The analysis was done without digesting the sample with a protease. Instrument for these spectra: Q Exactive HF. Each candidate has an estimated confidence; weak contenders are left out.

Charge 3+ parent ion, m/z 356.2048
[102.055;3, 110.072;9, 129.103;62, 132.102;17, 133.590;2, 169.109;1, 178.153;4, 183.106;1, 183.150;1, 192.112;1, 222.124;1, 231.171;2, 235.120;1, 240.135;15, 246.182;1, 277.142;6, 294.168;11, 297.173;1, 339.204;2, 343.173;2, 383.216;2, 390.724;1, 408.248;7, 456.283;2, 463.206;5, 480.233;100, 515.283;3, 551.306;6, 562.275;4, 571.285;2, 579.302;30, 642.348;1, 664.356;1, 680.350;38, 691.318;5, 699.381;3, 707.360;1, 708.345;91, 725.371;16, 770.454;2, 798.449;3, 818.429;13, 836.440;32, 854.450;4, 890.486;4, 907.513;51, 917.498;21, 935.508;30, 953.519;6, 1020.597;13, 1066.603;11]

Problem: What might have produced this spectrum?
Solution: HRADVEKVL
Probability correct: 99%

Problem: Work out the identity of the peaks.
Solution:
* 102.055 = immonium E
* 110.072 = immonium H
* 132.102 = y1
* 183.106 = b3 2+
* 231.171 = y2
* 277.142 = b2-NH3
* 294.168 = b2
* 343.173 = internal-RAD
* 456.283 = internal-VEKV
* 463.206 = b4-NH3
* 480.233 = b4
* 551.306 = a5
* 562.275 = b5-NH3
* 579.302 = b5
* 680.350 = a6
* 691.318 = b6-NH3
* 708.345 = b6
* 818.429 = b7-H2O
* 836.440 = b7
* 907.513 = a8
* 917.498 = b8-H2O
* 935.508 = b8
* 1066.603 = p

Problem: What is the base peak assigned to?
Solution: At m/z 480.233 the ion is b4, which denotes the first 4 residues (HRAD), charge 1+.

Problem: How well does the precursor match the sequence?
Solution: A theoretical m/z of 356.2050 puts the error at -0.5 ppm.

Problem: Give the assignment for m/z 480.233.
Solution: The annotation at m/z 480.233 is b4, which stands for the first 4 residues (HRAD), charge 1+.